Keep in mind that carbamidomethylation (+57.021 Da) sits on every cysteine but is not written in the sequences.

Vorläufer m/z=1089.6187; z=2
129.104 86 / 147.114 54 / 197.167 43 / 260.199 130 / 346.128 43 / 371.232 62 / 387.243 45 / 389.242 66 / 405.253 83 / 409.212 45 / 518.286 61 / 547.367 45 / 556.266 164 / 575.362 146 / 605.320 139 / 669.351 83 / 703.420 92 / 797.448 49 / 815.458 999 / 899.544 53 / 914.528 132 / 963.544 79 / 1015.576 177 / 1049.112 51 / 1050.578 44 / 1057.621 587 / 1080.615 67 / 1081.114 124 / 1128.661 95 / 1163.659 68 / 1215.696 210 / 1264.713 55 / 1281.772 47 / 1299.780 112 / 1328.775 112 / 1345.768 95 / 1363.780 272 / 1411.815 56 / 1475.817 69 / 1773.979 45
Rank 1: KYLGLQM[Oxidation]LSLTVPLSEELK [0.99]
Mods: oxidation on M7
Elemental formula: C99H168N22O30S
Theoretical neutral mass: 2177.2017 Da
Share of listed intensity explained: 96%
Cleavages seen: 14 of 18
Species: Homo sapiens
Observed mass: 2177.223 Da
Ion assignments: 129.104 y1-H2O | 147.114 y1 | 260.199 y2 | 346.128 int SEE | 371.232 y3-H2O | 387.243 b3-H2O | 389.242 y3 | 405.253 b3 | 518.286 y4 | 547.367 a5 | 556.266 int PLSEE | 575.362 b5 | 605.320 y5 | 669.351 int PLSEEL | 703.420 b6 | 797.448 y7-H2O | 815.458 y7 | 899.544 b8-CH4SO | 914.528 y8 | 963.544 b8 | 1015.576 y9 | 1050.578 b9 | 1057.621 parent-CH4SO^2 | 1080.615 parent-H2O^2 | 1081.114 parent-NH3^2 | 1128.661 y10 | 1163.659 b10 | 1215.696 y11 | 1264.713 b11 | 1299.780 b12-CH4SO | 1328.775 y12 | 1345.768 b12-H2O | 1363.780 b12 | 1411.815 y13-CH4SO | 1475.817 y13 | 1773.979 y16

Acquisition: Source species: Homo sapiens. The protease here was trypsin. Fragmented by HCD.